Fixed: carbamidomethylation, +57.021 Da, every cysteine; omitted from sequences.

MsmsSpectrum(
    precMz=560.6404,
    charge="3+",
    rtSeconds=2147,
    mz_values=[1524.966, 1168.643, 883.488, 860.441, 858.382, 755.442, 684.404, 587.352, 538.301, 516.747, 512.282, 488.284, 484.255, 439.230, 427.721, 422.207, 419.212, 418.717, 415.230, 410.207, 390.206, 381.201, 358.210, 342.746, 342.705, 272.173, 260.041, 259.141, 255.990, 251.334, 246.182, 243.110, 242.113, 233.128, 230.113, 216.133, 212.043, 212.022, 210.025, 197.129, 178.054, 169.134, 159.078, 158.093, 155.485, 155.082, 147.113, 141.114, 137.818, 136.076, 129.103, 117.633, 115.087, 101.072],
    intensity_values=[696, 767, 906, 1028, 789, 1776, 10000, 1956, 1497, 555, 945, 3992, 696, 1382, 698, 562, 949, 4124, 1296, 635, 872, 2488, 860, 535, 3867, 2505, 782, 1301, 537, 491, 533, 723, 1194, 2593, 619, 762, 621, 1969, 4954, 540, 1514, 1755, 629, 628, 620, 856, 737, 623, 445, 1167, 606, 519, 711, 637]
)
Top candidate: TR[+0.9840]VGPPSTGAAPVGGQVK
Posterior probability: 0.90
Elemental formula: C72H122N22O24
Calculated mass: 1678.9002 Da
Backbone bonds with an ion: 13 of 17
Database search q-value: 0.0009
Precursor neutral mass: 1678.899 Da
Peaks accounted for: 147.113 = y(1), 246.182 = y(2), 216.133 = y(4)^2+, 488.284 = y(5), 587.352 = y(6), 684.404 = y(7), 342.705 = y(7)^2+, 755.442 = y(8), 883.488 = y(10), 1168.643 = y(13), 259.141 = b(2), 358.210 = b(3), 415.230 = b(4), 512.282 = b(5), 427.721 = b(9)^2+, 129.103 = y(1)-H2O, 242.113 = b(2)-NH3, 390.206 = b(8)-H2O^2+, 418.717 = b(9)-H2O^2+, 419.212 = b(9)-NH3^2+, 155.082 = GP internal, 159.078 = TG internal, 169.134 = PV-CO internal, 197.129 = PV internal, 230.113 = TGA internal, 243.110 = GGQ internal, 439.230 = PVGGQ internal, 538.301 = PVGGQV internal, 101.072 = imm. Q

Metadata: Enzyme used for proteolysis: trypsin. Instrument: Q Exactive, HCD.